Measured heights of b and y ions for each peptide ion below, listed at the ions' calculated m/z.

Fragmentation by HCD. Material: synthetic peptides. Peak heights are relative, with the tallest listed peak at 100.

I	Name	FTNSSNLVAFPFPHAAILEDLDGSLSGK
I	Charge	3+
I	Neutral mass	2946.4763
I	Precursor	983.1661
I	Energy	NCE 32
m/z,abundance (%),label
147.1128,8,y_1
204.1343,31,y_2
249.1234,32,b_2
291.1663,60,y_3
363.1663,12,b_3
404.2504,15,y_4
450.1983,7,b_4
491.2824,18,y_5
548.3038,54,y_6
663.3308,28,y_7
763.3965,27,y_15++
764.3574,6,b_7
776.4149,29,y_8
811.9229,100,y_16++
891.4418,27,y_9
933.9835,84,y_18++
934.4642,53,b_9
1007.5176,54,y_19++
1020.4844,21,y_10
1043.0363,39,y_20++
1092.5704,42,y_21++
1133.5685,56,y_11
1149.1124,9,y_22++
1246.6525,28,y_12
1317.6897,42,y_13
1388.7268,45,y_14
1525.7856,17,y_15
1622.8384,39,y_16
1866.9596,26,y_18

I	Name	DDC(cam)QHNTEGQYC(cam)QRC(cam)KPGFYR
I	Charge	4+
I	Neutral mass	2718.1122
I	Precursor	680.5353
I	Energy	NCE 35
m/z,abundance (%),label
175.1190,68,y_1
231.0612,30,b_2
320.1661,36,y_5++
338.1823,7,y_2
385.6298,3,b_6++
391.0918,12,b_3
436.1536,5,b_7++
457.8851,4,y_10+++
485.2507,7,y_3
500.6749,3,b_8++
512.2396,5,y_11+++
542.2722,36,y_4
542.2795,36,y_8++
573.9329,6,y_13+++
606.3088,18,y_9++
639.3250,100,y_5
656.2093,11,b_5
686.3241,42,y_10++
734.3303,16,y_17+++
767.4199,6,y_6
767.8557,65,y_11++
770.2523,14,b_6
831.8850,18,y_12++
860.3958,73,y_13++
871.2999,10,b_7
924.9171,16,y_14++
927.4506,4,y_7
975.4409,11,y_15++
1000.3425,4,b_8
1032.4624,13,y_16++
1057.3640,4,b_9
1100.9918,3,y_17++

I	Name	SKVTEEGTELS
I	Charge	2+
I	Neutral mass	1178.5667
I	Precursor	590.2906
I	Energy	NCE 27
m/z,abundance (%),label
106.0499,14,y_1
216.1343,12,b_2
219.1339,35,y_2
315.2027,5,b_3
348.1765,2,y_3
366.1821,1,b_7++
416.2504,7,b_4
416.7060,3,b_8++
449.2242,1,y_4
481.2273,11,b_9++
506.2457,4,y_5
537.7693,6,b_10++
545.2930,10,b_5
635.2883,4,y_6
674.3356,10,b_6
731.3570,5,b_7
764.3309,2,y_7
832.4047,12,b_8
865.3785,1,y_8
961.4473,100,b_9
964.4470,1,y_9
1074.5314,11,b_10

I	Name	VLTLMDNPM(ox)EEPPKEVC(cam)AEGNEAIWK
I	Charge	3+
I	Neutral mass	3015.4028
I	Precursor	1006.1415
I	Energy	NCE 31
m/z,abundance (%),label
147.1128,28,y_1
213.1598,100,b_2
314.2074,89,b_3
333.1921,97,y_2
446.2762,28,y_3
517.3133,18,y_4
673.3589,17,b_6
817.4203,28,y_7
864.4247,92,y_15++
920.4470,19,b_16++
946.4629,14,y_8
1000.4623,12,b_17++
1017.5000,21,y_9
1115.5114,25,y_19++
1177.5306,33,y_10
1230.0463,17,y_21++
1727.8422,22,y_15

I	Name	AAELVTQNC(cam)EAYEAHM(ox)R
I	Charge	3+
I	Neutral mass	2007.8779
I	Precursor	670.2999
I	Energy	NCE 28
m/z,abundance (%),label
143.0815,31,b_2
175.1190,3,y_1
230.1103,7,y_3++
265.6288,1,y_4++
272.1241,44,b_3
322.1544,5,y_2
385.2082,26,b_4
411.6818,1,y_6++
447.2003,1,y_7++
459.2133,6,y_3
484.2766,8,b_5
511.7216,1,y_8++
530.2504,9,y_4
585.3243,1,b_6
591.7369,4,y_9++
648.7584,21,y_10++
659.2930,9,y_5
712.7877,17,y_11++
763.3116,100,y_12++
812.8458,58,y_13++
822.3563,10,y_6
869.3878,26,y_14++
893.3934,11,y_7
933.9091,11,y_15++
969.4277,2,y_16++
1022.4360,6,y_8
1182.4667,4,y_9
1296.5095,7,y_10

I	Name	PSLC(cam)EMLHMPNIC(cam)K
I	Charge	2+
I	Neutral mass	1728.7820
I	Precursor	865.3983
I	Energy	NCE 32
m/z,abundance (%),label
147.1128,17,y_1
185.0921,28,b_2
298.1761,6,b_3
307.1435,70,y_2
420.2275,12,y_3
458.2068,12,b_4
484.7201,6,b_8++
587.2494,15,b_5
631.3232,100,y_5
655.7881,14,b_11++
716.8138,11,y_11++
718.2899,14,b_6
762.3637,39,y_6
773.3559,14,y_12++
816.8719,12,y_13++
831.3739,16,b_7
899.4226,48,y_7
968.4329,39,b_8
1012.5067,19,y_8
1099.4733,40,b_9
1143.5471,18,y_9
1272.5897,14,y_10
1310.5690,15,b_11
1432.6204,13,y_11

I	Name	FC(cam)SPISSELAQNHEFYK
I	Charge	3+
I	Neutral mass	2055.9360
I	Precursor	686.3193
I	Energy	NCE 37
m/z,abundance (%),label
147.1128,100,y_1
308.1064,97,b_2
310.1761,59,y_2
395.1384,19,b_3
419.1981,11,y_6++
457.2445,56,y_3
492.1911,15,b_4
586.2871,34,y_4
723.3461,62,y_5
726.8413,30,y_12++
831.9097,11,y_14++
837.3890,48,y_6
965.4476,25,y_7
1036.4846,71,y_8
1149.5687,36,y_9
1278.6113,17,y_10
1365.6433,24,y_11
1452.6754,50,y_12

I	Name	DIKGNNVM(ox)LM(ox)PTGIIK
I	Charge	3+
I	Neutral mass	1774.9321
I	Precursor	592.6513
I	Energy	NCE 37
m/z,abundance (%),label
147.1128,24,y_1
229.1183,9,b_2
260.1969,22,y_2
314.7050,5,y_6++
321.6639,9,b_6++
371.1981,13,b_7++
373.2809,3,y_3
388.2227,2,y_7++
430.3024,15,y_4
444.7158,7,b_8++
518.2825,1,y_9++
528.2776,10,b_5
531.3501,10,y_5
574.7756,1,b_10++
628.4028,100,y_6
642.3206,65,b_6
741.3890,16,b_7
774.4178,2,y_14++
775.4382,13,y_7
888.4244,5,b_8
888.5223,8,y_8
1001.5084,1,b_9
1035.5577,3,y_9

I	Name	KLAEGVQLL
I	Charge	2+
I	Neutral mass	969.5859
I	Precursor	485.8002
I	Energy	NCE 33
m/z,abundance (%),label
132.1019,51,y_1
242.1863,2,b_2
245.1860,40,y_2
299.6816,6,b_6++
313.2234,6,b_3
363.7109,5,b_7++
373.2445,2,y_3
442.2660,10,b_4
499.2875,27,b_5
598.3559,76,b_6
726.4145,100,b_7
839.4985,30,b_8

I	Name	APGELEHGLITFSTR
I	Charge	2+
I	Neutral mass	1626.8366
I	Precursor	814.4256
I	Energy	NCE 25
m/z,abundance (%),label
169.0972,7,b_2
175.1190,5,y_1
276.1666,4,y_2
355.1612,17,b_4
363.1987,8,y_3
468.2453,15,b_5
510.2671,9,y_4
516.2853,10,y_9++
580.8066,4,y_10++
597.2878,30,b_6
611.3148,29,y_5
637.3486,17,y_11++
701.8699,9,y_12++
724.3988,18,y_6
730.3806,100,y_13++
734.3468,40,b_7
778.9070,67,y_14++
791.3682,7,b_8
837.4828,11,y_7
894.5043,60,y_8
904.4523,14,b_9
1017.5364,21,b_10
1031.5632,60,y_9
1118.5841,3,b_11
1160.6058,32,y_10
1265.6525,3,b_12
1273.6899,17,y_11
1352.6844,3,b_13
1402.7325,3,y_12
1453.7322,2,b_14
1459.7540,11,y_13

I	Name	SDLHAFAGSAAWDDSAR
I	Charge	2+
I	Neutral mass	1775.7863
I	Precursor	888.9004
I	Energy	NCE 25
m/z,abundance (%),label
175.1190,41,y_1
333.1881,15,y_3
448.2150,16,y_4
453.2092,56,b_4
524.2463,83,b_5
671.3148,48,b_6
731.3289,71,y_14++
742.3519,42,b_7
787.8710,99,y_15++
799.3734,15,b_8
820.3584,18,y_7
891.3955,14,y_8
1035.4490,65,y_10
1106.4861,67,y_11
1253.5546,100,y_12
1324.5917,68,y_13

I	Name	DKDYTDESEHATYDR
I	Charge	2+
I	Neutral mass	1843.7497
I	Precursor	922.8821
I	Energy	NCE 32
m/z,abundance (%),label
175.1190,72,y_1
359.1561,52,b_3
554.2569,59,y_4
625.2940,38,y_5
662.2760,43,y_11++
762.3529,66,y_6
865.3687,73,y_14++
978.4276,65,y_8
1107.4701,41,y_9
1222.4971,100,y_10
1323.5448,76,y_11
1601.6350,59,y_13

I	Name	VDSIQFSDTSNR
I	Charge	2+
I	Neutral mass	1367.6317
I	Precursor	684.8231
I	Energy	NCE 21
m/z,abundance (%),label
302.1347,30,b_3
376.1939,15,y_3
415.2187,20,b_4
543.2773,25,b_5
592.2686,25,y_5
635.2889,14,y_11++
679.3005,54,y_6
690.3457,21,b_6
826.3690,100,y_7
954.4276,88,y_8
1154.5437,15,y_10

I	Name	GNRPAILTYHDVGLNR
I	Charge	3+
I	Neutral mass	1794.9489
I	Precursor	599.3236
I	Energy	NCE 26
m/z,abundance (%),label
175.1190,9,y_1
289.1619,2,y_2
328.1728,9,b_3
361.7190,4,b_7++
405.7145,84,y_7++
412.2429,14,b_8++
459.2674,32,y_4
487.2462,22,y_8++
493.7745,4,b_9++
537.7700,13,y_9++
558.3358,56,y_5
562.3040,40,b_10++
594.3120,21,y_10++
609.3467,28,b_6
619.8174,84,b_11++
669.3517,26,b_12++
673.3628,100,y_6
686.3726,20,y_12++
697.8624,11,b_13++
722.4308,21,b_7
734.8990,22,y_13++
754.4044,4,b_14++
810.4217,48,y_7
811.4259,29,b_15++
823.4785,37,b_8
973.4850,18,y_8
986.5418,64,b_9
1074.5327,11,y_9